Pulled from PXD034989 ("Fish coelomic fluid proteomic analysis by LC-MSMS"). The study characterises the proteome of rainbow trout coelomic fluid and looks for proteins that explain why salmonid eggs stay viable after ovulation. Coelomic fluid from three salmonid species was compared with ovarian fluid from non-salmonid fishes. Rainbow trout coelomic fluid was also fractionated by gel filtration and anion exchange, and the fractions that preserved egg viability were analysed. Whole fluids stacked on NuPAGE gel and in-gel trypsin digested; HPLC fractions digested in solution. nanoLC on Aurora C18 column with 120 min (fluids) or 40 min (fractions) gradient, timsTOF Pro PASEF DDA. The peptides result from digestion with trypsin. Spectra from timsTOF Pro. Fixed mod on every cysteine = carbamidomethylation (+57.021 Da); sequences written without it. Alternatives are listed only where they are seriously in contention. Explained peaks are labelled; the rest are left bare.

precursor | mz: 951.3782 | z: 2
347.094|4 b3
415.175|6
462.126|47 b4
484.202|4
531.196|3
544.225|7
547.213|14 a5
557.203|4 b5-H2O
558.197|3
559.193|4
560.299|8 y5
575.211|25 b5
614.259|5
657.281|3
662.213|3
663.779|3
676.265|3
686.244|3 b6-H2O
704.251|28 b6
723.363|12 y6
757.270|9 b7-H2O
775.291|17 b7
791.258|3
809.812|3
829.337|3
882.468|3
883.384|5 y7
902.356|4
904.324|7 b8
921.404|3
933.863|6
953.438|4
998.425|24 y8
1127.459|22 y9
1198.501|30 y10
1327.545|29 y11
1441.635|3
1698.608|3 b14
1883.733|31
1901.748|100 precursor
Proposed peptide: CADDIEAEDCYNEIGK (0.99)
Modifications: only the fixed ones; Intensity explained: 79%; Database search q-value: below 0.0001; Precursor neutral mass: 1900.742 Da; Stretches of unproven order: C1-D3, N12-I14, G15-K16